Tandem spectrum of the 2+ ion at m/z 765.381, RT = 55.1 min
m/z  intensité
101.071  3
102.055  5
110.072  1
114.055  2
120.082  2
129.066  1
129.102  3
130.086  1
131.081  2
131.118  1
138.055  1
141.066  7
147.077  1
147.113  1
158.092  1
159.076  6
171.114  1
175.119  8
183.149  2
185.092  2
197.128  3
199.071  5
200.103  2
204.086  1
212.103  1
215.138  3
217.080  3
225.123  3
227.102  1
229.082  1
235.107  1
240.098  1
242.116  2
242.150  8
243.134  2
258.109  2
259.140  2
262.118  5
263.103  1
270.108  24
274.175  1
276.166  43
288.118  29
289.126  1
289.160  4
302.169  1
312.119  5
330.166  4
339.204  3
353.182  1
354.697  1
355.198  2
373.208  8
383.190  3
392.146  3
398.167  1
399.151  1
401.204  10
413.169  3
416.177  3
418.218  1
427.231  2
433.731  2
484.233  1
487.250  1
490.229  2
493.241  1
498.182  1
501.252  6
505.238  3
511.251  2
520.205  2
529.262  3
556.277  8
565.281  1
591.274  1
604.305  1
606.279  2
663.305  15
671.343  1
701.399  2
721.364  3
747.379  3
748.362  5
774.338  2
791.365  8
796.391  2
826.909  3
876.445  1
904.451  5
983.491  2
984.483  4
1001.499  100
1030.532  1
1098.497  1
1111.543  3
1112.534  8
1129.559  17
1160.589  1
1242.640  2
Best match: ASEIQPLQGTSENR - firm
Modified residues: none; Formula: C62H104N20O25; Monoisotopic mass: 1528.7481 Da; Share of listed intensity explained: 68%; Backbone bonds with an ion: 11 of 13; Neutral mass: 1528.747 Da; Stretches of unproven order: A1-S2, S11-E12
Peak assignments: 101.07 -> imm Q, 102.06 -> imm E, 131.08 -> a(2), 141.07 -> b(2)-H2O, 158.09 -> y(1)-NH3, 159.08 -> b(2), 175.12 -> y(1), 199.07 -> internal SE-H2O, 215.14 -> internal EI-CO, 217.08 -> internal SE, 225.12 -> internal EI-H2O, 242.15 -> internal IQ, 243.13 -> internal EI, 270.11 -> b(3)-H2O, 288.12 -> b(3), 289.16 -> y(2), 330.17 -> internal SEI, 339.20 -> internal IQP, 373.21 -> a(4), 383.19 -> b(4)-H2O, 401.20 -> b(4), 501.25 -> y(9)++, 505.24 -> y(4), 511.25 -> b(5)-H2O, 529.26 -> b(5), 556.28 -> y(10)-H2O++, 565.28 -> y(10)++, 606.28 -> y(5), 663.31 -> y(6), 774.34 -> y(7)-NH3, 791.37 -> y(7), 904.45 -> y(8), 983.49 -> y(9)-H2O, 984.48 -> y(9)-NH3, 1001.50 -> y(9), 1111.54 -> y(10)-H2O, 1112.53 -> y(10)-NH3, 1129.56 -> y(10), 1242.64 -> y(11)

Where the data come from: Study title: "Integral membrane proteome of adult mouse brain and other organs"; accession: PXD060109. The material is from Mus musculus. Recorded for this sample: genotype: wild type; material: intestine; extract: integral membrane fraction (carbonate-extracted); time: adult. The proteins underwent trypsin digestion.